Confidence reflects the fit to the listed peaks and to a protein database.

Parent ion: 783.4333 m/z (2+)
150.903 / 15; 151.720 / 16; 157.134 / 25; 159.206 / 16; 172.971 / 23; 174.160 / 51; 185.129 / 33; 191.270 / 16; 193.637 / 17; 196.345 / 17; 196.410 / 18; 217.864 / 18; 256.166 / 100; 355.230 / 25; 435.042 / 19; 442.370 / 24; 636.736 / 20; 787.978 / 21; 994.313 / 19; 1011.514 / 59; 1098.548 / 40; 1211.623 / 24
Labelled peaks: 256.166: b3 | 1011.514: y8 | 1098.548: y9 | 185.129: b2 | 355.230: b4 | 157.134: a2 | 1211.623: y10
Peptide matches:
* AIAVISPYYAQIEK, 90%
PTMs: none; Mass error: +1.2 ppm; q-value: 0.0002; Precursor neutral mass: 1564.852 Da; Residues whose order the peaks leave open: A1-I2, P7-K14

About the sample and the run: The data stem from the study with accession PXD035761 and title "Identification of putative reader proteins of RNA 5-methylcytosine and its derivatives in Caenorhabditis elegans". The sample derives from Caenorhabditis elegans. Experimental condition: material: whole worm lysate, RNA bait pulldown; time: gravid adult; medium: NGM plates with E. coli HB101. Enzyme: trypsin. Measurements were performed with Q Exactive as the instrument. The peak lists were processed by MaxQuant, which moves fragments of known charge to their 1+ m/z.